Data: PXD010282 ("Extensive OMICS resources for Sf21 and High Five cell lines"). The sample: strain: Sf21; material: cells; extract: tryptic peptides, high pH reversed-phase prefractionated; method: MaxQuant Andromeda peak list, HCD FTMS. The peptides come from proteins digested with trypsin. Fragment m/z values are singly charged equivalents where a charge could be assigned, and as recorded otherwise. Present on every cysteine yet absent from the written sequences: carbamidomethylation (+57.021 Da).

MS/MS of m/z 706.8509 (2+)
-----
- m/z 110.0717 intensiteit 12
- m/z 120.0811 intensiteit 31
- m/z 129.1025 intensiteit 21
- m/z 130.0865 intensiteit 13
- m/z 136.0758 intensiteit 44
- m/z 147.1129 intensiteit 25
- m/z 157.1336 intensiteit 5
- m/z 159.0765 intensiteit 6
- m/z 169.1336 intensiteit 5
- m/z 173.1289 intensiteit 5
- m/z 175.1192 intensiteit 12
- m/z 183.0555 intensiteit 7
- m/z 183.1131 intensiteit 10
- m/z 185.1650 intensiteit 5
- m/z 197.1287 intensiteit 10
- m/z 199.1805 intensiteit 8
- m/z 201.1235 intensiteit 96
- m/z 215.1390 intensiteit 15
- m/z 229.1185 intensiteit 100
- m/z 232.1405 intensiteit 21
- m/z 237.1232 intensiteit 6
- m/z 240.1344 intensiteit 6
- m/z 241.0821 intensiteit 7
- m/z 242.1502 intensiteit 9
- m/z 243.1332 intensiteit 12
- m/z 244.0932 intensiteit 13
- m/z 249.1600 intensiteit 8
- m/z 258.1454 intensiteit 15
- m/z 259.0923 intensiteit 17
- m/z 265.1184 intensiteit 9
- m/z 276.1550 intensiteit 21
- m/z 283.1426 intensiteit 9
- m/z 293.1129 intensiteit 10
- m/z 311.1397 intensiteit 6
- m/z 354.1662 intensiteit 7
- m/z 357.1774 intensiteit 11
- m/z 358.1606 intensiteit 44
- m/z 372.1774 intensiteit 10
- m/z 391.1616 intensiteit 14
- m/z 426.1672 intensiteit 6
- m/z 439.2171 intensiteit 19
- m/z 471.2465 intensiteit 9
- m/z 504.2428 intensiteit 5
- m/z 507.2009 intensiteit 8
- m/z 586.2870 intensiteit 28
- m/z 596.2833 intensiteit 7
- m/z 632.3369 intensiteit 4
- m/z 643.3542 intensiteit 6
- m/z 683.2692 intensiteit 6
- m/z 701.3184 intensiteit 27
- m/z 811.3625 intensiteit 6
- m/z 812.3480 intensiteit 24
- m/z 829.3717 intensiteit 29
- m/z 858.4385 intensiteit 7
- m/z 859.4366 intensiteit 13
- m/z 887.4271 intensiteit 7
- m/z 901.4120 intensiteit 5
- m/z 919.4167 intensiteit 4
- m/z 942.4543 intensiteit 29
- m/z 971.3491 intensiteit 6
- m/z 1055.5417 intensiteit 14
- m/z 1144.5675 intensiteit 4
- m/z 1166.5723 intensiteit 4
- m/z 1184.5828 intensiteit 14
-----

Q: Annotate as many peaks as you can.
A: y1 +K (147.1129); y2 +E (276.1550); y3 +Y (439.2171); y4 +F (586.2870); y5 +D (701.3184); y6 +Q (829.3717); y7 +I (942.4543); y8 +L (1055.5417); y9 +E (1184.5828); b2 +VE (229.1185); b3 +E (358.1606); b4 +L (471.2465); y1-H2O (129.1025); y1-NH3 (130.0865); y2-H2O (258.1454); y6-H2O (811.3625); y6-NH3 (812.3480); y9-H2O (1166.5723); a2 (201.1235); internal EL-CO (215.1390); internal EE-H2O (241.0821); internal IQ (242.1502); internal EL (243.1332); internal QD (244.0932); internal EE (259.0923); internal YE-CO (265.1184); internal FY-CO (283.1426); internal YE (293.1129); internal FY (311.1397); internal EEL-H2O (354.1662); internal IQD (357.1774); internal EEL (372.1774); internal QDF (391.1616); internal DFY (426.1672); internal IQDF (504.2428); F immonium (120.0811); Y immonium (136.0758)

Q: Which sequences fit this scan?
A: VEELIQDFYEK
Estimated probability: 99%
Alternatives: n/a

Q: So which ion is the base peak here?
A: The ion at m/z 229.1185 is b2, corresponding to the first 2 residues (VE), charge 1+.